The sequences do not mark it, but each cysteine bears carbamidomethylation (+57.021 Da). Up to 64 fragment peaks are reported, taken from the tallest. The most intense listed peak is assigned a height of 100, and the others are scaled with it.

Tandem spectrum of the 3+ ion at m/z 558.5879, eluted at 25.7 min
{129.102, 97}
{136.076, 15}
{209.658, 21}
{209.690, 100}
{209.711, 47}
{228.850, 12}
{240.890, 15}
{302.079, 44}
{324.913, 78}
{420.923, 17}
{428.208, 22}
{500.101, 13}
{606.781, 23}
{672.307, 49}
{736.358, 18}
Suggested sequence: SDKMEIDEEEHRR
Confidence: 0.90
Calculated mass: 1672.7475 Da; Mass error: -3.4 ppm; Explained intensity: 20%; Bonds covered: 4 of 12; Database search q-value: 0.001; Residues the ladder does not order: S1-D2, E5-D7, E8-R13
Fragment assignments: y6++ at 428.208, y9++ at 606.781, y10++ at 672.307, y11++ at 736.358

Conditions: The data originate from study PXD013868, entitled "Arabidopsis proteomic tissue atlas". This one is from Arabidopsis thaliana. Conditions of this sample: strain: Columbia-0; genotype: wild type. Proteolysis was carried out with trypsin. Run on Q Exactive HF, fragmented with HCD.